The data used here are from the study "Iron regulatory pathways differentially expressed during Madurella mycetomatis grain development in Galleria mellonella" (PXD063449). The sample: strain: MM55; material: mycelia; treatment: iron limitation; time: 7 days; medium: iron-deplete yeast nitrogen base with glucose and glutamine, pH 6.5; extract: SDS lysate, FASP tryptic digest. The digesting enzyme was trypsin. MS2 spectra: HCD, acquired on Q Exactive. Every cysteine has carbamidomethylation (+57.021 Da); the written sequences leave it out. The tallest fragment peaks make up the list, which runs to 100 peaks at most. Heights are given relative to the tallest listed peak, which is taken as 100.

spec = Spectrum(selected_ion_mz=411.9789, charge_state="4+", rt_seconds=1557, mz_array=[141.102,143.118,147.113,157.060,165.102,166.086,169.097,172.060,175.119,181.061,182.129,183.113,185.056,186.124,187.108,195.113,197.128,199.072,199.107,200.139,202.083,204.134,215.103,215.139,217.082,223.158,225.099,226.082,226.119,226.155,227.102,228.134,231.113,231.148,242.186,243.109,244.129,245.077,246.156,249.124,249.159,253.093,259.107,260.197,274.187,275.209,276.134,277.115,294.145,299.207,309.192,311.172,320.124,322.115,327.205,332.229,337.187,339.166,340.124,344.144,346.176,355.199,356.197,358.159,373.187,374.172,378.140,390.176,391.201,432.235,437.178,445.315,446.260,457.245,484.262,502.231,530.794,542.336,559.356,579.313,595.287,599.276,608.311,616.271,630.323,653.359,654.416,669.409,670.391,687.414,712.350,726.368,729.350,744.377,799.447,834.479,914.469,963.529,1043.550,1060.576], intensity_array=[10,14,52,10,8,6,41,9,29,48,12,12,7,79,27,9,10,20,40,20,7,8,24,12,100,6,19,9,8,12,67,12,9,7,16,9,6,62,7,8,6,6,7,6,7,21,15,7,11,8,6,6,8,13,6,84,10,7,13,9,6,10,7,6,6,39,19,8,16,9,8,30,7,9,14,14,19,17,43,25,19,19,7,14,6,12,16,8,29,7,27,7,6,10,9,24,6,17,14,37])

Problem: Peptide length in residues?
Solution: Number of residues: 14.

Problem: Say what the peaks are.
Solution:
y1 147.113
a2 187.108
b2 215.103
y4²⁺ 223.158
y2 275.209
int IGK 299.207
y3 332.229
int KPE-H2O 337.187
b3 344.144
int KPE 355.199
int DEL 358.159
int PEF 374.172
int FQN 390.176
y4 445.315
int PEFQ 502.231
y9²⁺ 530.794
y5-NH3 542.336
y5 559.356
int PEFQN 616.271
y6-NH3 670.391
y6 687.414
y7 834.479
y8 963.529
y9-NH3 1043.550
y9 1060.576

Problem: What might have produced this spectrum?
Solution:
- VDELKPEFQNIGKK 0.99

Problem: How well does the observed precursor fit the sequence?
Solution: m/z calculated: 411.9793. Resulting error: -1.1 ppm.

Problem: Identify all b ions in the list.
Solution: b2 and b3.